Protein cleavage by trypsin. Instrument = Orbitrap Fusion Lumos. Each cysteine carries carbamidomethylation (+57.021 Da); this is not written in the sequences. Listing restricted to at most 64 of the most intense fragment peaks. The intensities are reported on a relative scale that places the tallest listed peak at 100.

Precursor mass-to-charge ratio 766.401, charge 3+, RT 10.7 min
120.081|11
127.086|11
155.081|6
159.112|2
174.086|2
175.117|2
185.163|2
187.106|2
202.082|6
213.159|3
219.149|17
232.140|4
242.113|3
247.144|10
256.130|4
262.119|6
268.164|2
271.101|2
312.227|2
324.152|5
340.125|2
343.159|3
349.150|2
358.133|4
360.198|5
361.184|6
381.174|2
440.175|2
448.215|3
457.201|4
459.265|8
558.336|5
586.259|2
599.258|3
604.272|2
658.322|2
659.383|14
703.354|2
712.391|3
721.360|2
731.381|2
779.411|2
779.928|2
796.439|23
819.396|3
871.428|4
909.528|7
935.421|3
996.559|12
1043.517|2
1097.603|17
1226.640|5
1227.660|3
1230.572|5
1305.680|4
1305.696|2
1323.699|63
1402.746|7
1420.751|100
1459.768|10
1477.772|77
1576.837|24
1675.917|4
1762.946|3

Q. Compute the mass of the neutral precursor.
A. Evaluating 3 × (m/z − 1.00728) gives 2296.181 Da.

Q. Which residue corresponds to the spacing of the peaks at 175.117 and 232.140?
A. Peak-to-peak difference 57.023; matches glycine (G), residue mass 57.021.

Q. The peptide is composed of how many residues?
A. 22 residues in total.

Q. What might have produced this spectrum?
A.
1) VFNSSSVVGPPETSLHTVVQGR [99%]

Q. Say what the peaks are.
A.
m/z 120.081: imm. F
m/z 127.086: GP-CO internal
m/z 155.081: GP internal
m/z 159.112: SV-CO internal
m/z 174.086: NS-CO internal
m/z 175.117: y1
m/z 187.106: SV internal
m/z 202.082: NS internal
m/z 219.149: a2
m/z 232.140: y2
m/z 247.144: b2
m/z 262.119: FN internal
m/z 349.150: FNS internal
m/z 360.198: y3
m/z 361.184: b3
m/z 381.174: GPPE internal
m/z 448.215: b4
m/z 459.265: y4
m/z 558.336: y5
m/z 604.272: b6-H2O
m/z 659.383: y6
m/z 721.360: b7
m/z 779.411: y7-NH3
m/z 779.928: y15-H2O²⁺
m/z 796.439: y7
m/z 909.528: y8
m/z 996.559: y9
m/z 1097.603: y10
m/z 1226.640: y11
m/z 1305.696: y12-H2O
m/z 1323.699: y12
m/z 1402.746: y13-H2O
m/z 1420.751: y13
m/z 1459.768: y14-H2O
m/z 1477.772: y14
m/z 1576.837: y15
m/z 1675.917: y16
m/z 1762.946: y17